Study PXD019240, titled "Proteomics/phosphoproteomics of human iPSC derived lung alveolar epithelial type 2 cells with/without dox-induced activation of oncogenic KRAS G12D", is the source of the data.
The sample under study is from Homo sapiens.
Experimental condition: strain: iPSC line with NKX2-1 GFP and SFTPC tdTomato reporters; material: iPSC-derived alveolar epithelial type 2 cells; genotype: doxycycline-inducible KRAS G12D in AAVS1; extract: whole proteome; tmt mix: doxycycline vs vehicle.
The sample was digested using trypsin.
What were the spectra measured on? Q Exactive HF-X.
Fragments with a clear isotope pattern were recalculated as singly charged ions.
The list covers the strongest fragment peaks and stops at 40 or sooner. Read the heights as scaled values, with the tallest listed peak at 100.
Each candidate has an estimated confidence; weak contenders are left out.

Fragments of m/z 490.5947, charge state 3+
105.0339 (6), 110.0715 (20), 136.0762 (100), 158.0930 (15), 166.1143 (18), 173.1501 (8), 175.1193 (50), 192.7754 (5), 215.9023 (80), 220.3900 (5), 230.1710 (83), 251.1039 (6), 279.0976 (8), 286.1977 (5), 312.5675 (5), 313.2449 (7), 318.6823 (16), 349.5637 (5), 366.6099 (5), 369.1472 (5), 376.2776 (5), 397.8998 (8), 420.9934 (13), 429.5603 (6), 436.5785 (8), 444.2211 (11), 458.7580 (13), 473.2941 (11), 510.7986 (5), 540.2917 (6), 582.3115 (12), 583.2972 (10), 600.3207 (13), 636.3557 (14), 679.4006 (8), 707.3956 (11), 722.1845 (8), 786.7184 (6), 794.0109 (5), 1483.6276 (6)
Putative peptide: YDK[+229.1629]AYPGDRR
Reliability: 99%
Calculated mass: 1468.7626 Da | Error: -0.2 ppm | Measured neutral mass: 1468.762 Da | Residues the ladder does not order: Y1-D2, P6-D8
Fragment assignments: 136.0762 imm. Y; 158.0930 y_1-NH3; 166.1143 y_2++; 175.1193 y_1; 230.1710 whole tag; 251.1039 a_2; 279.0976 b_2; 318.6823 b_3++; 397.8998 y_8+++; 473.2941 DK[+229.1629] internal; 582.3115 y_5-H2O; 583.2972 y_5-NH3; 600.3207 y_5; 636.3557 b_3; 679.4006 a_4; 707.3956 b_4